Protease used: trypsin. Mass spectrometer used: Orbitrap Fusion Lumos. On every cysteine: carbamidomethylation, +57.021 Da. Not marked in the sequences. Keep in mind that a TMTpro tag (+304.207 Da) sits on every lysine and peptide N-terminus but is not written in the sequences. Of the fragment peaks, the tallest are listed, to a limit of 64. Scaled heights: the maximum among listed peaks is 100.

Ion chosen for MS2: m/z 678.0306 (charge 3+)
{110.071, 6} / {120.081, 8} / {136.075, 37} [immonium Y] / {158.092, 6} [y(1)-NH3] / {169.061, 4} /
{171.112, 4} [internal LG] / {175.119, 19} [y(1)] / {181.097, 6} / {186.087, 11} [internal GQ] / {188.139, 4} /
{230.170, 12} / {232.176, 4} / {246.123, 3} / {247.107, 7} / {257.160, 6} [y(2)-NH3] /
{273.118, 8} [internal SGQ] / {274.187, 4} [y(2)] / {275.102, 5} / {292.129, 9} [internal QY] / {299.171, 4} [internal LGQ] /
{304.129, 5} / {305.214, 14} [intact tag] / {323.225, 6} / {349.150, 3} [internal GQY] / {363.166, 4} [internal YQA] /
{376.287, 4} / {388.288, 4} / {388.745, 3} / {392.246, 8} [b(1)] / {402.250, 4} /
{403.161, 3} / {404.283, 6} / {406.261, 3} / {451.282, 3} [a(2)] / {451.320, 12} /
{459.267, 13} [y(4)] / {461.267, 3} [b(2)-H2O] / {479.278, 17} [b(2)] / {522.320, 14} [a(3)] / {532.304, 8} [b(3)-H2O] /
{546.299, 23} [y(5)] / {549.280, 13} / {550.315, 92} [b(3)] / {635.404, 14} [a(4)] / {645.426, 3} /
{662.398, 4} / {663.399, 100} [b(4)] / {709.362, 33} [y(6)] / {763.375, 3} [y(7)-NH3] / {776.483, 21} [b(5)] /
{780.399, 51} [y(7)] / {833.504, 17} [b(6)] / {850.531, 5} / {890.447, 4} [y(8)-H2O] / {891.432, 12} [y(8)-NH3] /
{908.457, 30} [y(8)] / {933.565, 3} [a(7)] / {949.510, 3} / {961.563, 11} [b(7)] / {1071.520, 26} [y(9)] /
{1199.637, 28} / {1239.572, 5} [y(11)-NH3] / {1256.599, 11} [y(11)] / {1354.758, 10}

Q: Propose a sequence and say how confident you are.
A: SSAILGQYQAYSGQVR
Estimated confidence: 0.99